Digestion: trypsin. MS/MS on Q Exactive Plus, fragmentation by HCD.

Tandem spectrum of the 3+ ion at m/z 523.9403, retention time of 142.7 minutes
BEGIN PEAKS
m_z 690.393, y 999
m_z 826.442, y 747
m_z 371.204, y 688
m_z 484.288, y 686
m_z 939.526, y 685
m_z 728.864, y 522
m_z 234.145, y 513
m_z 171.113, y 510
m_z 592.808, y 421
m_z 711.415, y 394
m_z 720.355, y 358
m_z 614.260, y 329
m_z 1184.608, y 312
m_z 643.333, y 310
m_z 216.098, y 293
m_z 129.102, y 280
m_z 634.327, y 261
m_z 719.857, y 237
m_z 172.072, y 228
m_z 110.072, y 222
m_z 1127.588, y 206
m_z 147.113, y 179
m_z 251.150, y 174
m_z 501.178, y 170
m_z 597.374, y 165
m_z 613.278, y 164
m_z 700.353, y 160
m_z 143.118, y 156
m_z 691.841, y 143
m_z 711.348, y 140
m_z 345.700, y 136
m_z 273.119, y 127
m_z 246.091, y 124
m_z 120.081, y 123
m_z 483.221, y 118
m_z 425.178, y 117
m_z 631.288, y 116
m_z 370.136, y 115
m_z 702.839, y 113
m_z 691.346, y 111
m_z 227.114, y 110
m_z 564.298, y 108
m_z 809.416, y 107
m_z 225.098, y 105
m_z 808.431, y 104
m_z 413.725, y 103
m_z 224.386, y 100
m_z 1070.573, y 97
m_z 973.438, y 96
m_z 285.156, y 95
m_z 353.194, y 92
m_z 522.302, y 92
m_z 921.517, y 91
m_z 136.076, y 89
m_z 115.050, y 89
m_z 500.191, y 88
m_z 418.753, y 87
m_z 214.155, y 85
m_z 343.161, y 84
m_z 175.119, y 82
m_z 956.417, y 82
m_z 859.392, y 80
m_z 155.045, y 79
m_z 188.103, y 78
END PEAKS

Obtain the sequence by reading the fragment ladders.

A precursor at m/z 523.9403 with charge 3+ means a neutral mass of 1568.799 Da.

The y ions, taken from the C-terminus, build up from water plus a proton (19.018):
y1 147.113: +128.095 = K
y2 234.145: +87.032 = S
y3 371.204: +137.059 = H
y4 484.288: +113.084 = L/I
y5 597.374: +113.086 = L/I
y6 711.415: +114.041 = N
y7 826.442: +115.027 = D
y8 939.526: +113.084 = L/I
y9 1070.573: +131.047 = M
y10 1127.588: +57.015 = G
y11 1184.608: +57.020 = G
Going from the last y ion to the whole peptide (MH+): 385.20 = residues left unassigned

b series from the N-terminal end, starting value H+ (1.007):
b2 171.113: +170.106 = perhaps A + V, or G + L/I (order unknown)
b3 285.156: +114.043 = N
b ion 631.288: +346.132 = residues left unassigned
b ion 859.392: +228.104 = perhaps D + L/I, or E + V, or M + P, or N + N (order unknown)
b ion 973.438: +114.046 = N

Between the cleavages of b 285.156 and y 1184.608, by the precursor mass: 101.05 = T

Sequence with mass gaps: <gap 170.106>NTGGMLDNLLHSK. L is written for L/I.

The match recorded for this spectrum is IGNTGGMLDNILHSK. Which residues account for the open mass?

170.106: IG, 170.106 by calculation
The peptide's calculated mass is 1568.798 Da.

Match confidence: 99%
Matched peaks: 110.072 -> immonium H | 115.050 -> int. GG | 129.102 -> y1-18 | 143.118 -> a2 | 147.113 -> y1 | 171.113 -> b2 | 172.072 -> int. GN | 188.103 -> int. NT-28 | 216.098 -> int. NT | 225.098 -> int. HS | 234.145 -> y2 | 246.091 -> int. GGM | 251.150 -> int. LH | 273.119 -> int. GNT | 285.156 -> b3 | 343.161 -> int. LDN | 353.194 -> y3-18 | 371.204 -> y3 | 413.725 -> y7^2+ | 483.221 -> b6-17 | 484.288 -> y4 | 564.298 -> y10^2+ | 592.808 -> y11^2+ | 597.374 -> y5 | 613.278 -> b7-18 | 614.260 -> b7-17 | 631.288 -> b7 | 634.327 -> y12-18^2+ | 643.333 -> y12^2+ | 691.346 -> y13-18^2+ | 691.841 -> y13-17^2+ | 700.353 -> y13^2+ | 711.415 -> y6 | 719.857 -> y14-18^2+ | 720.355 -> y14-17^2+ | 728.864 -> y14^2+ | 808.431 -> y7-18 | 809.416 -> y7-17 | 826.442 -> y7 | 859.392 -> b9 | 921.517 -> y8-18 | 939.526 -> y8 | 956.417 -> b10-17 | 973.438 -> b10 | 1070.573 -> y9 | 1127.588 -> y10 | 1184.608 -> y11